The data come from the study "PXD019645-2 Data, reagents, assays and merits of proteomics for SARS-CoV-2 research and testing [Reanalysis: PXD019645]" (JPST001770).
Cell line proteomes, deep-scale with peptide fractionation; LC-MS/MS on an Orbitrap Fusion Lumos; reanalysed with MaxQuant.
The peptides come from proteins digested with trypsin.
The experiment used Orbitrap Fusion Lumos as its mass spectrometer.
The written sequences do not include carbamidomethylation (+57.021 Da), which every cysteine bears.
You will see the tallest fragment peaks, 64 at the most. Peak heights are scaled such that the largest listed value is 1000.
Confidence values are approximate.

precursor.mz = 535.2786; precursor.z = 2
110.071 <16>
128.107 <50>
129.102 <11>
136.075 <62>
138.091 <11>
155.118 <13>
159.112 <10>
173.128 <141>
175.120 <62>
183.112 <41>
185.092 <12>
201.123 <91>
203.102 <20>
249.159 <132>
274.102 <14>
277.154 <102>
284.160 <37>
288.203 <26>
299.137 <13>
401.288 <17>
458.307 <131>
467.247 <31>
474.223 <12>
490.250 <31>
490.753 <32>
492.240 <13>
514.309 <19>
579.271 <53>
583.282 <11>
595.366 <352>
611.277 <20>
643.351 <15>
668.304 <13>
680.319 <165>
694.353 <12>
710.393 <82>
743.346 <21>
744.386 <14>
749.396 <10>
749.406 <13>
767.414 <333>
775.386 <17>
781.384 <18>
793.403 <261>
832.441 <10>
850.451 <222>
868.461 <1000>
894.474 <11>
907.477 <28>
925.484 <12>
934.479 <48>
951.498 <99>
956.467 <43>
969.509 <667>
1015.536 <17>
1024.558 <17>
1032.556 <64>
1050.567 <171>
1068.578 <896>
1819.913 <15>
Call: LYLTSSTER
Conf.: secure, 99%
Modified residues: none | Formula: C46H76N12O17 | Intensity explained: 15% | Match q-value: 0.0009 | Observed mass: 1068.543 Da
Peak assignments: 136.075 Imm-Y, 175.120 y1+, 249.159 a2+, 277.154 b2+, 492.240 y4+, 579.271 y5+, 680.319 y6+, 775.386 y7-H2O+, 793.403 y7+, 956.467 y8+